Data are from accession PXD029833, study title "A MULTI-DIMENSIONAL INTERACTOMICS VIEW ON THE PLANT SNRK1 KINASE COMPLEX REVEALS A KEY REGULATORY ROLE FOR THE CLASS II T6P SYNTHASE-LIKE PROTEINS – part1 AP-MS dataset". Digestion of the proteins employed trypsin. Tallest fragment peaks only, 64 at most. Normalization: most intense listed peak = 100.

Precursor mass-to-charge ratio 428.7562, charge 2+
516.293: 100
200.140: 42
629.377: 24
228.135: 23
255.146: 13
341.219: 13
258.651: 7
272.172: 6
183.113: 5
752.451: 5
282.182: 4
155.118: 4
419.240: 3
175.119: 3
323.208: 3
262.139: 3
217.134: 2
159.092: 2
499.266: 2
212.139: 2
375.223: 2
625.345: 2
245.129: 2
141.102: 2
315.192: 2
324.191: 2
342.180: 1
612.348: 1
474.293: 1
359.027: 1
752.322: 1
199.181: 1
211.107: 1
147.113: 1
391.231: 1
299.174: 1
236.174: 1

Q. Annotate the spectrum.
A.
| m/z | ion |
|---|---|
| 175.119 | y1 +R |
| 272.172 | y2 +P |
| 419.240 | y3 +F |
| 516.293 | y4 +P |
| 258.651 | y4^2 |
| 629.377 | y5 +I |
| 315.192 | y5^2 |
| 228.135 | b2 +NL |
| 341.219 | b3 +I |
| 255.146 | y2-NH3 |
| 499.266 | y4-NH3 |
| 612.348 | y5-NH3 |
| 211.107 | b2-NH3 |
| 323.208 | b3-H2O |
| 324.191 | b3-NH3 |
| 200.140 | a2 |
| 217.134 | internal-PF-CO |
| 245.129 | internal-PF |
| 342.180 | internal-PFP |

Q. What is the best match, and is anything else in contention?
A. NLIPFPR
Probability: 99%